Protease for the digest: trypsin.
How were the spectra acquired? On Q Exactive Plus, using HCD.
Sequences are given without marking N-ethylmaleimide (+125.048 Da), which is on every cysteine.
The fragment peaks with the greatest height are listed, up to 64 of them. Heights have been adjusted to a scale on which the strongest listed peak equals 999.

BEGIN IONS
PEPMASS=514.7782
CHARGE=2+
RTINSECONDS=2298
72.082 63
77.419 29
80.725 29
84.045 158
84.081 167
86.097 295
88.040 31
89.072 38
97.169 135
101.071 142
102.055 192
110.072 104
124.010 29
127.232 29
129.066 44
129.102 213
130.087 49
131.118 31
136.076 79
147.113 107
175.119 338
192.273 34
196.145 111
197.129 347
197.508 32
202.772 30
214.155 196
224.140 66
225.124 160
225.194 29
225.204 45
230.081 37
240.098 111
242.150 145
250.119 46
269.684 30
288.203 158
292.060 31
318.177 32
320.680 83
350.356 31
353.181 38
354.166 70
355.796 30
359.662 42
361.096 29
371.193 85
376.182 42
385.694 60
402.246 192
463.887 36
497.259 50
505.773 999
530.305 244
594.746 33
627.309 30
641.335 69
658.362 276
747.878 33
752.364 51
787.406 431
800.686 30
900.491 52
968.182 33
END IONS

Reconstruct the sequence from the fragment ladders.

The 2+ precursor at m/z 514.7782 corresponds to a neutral mass of 1027.542 Da.

y series | from C-terminus | start H2O + H+ (19.018):
y1 175.119: +156.101 = R
y2 288.203: +113.084 = L/I
y3 402.246: +114.043 = N
y4 530.305: +128.059 = Q
y5 658.362: +128.057 = Q
y6 787.406: +129.044 = E
y7 900.491: +113.085 = L/I
Intact peptide (MH+) less the final y ion: 128.06 = Q

b ions: N-terminus first, starting mass one proton (1.007):
b2 242.150: +241.143 = tentatively L/I + Q, order unknown
b3 371.193: +129.043 = E
b5 627.309: +256.116 = possibly Q + Q
From: last b ion; to: whole peptide (MH+ - H2O); difference: 383.23 = a stretch that the mass alone does not identify

Answer: the peptide is QLEQQNIR, with calculated mass 1027.541 Da. The ladders do not distinguish L from I.

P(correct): 99%
Fragment assignments: 84.045 (immonium E-H2O) | 86.097 (immonium L/I) | 101.071 (a1) | 102.055 (immonium E) | 175.119 (y1) | 214.155 (a2) | 224.140 (b2-H2O) | 225.124 (b2-NH3) | 242.150 (b2) | 288.203 (y2) | 353.181 (b3-H2O) | 354.166 (b3-NH3) | 371.193 (b3) | 385.694 (y6-NH3²⁺) | 402.246 (y3) | 505.773 (prec-H2O²⁺) | 530.305 (y4) | 627.309 (b5) | 641.335 (y5-NH3) | 658.362 (y5) | 787.406 (y6) | 900.491 (y7)